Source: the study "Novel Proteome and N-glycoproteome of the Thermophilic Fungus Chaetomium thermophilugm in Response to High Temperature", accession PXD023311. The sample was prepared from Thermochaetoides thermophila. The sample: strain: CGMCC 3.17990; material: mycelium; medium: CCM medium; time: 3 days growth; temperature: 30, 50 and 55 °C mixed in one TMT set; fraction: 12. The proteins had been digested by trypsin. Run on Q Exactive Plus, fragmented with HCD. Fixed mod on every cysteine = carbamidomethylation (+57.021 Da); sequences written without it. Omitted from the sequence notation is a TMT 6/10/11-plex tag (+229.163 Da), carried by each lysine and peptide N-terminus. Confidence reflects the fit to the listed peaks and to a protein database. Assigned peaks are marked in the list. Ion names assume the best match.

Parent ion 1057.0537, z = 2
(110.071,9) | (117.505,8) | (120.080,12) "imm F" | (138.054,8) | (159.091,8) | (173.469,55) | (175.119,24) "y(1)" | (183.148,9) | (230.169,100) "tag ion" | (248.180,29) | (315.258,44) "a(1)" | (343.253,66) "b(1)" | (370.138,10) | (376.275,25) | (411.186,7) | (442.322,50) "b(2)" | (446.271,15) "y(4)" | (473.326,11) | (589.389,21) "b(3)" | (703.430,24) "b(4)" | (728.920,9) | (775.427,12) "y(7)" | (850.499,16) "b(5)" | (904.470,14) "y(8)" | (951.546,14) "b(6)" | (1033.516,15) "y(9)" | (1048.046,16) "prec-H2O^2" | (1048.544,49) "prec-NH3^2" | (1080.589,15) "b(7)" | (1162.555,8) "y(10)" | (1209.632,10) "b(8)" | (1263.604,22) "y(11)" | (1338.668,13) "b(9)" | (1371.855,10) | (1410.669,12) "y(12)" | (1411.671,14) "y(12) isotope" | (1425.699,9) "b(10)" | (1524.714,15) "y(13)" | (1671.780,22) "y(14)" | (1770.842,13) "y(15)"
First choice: IVFNFTEEESIELASR
Assignment confidence: 0.99
Alternative assignments: none close
Modified residues: only the fixed ones | Calculated monoisotopic mass: 2112.0942 Da | Precursor mass error: -0.6 ppm | Share of listed intensity explained: 77% | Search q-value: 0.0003 | Protein match: 2-isopropylmalate synthase (CTHT_0012270, G0S142) | Residues: 141-156 | Precursor neutral mass: 2112.093 Da | Stretches of unproven order: I11-E12, L13-S15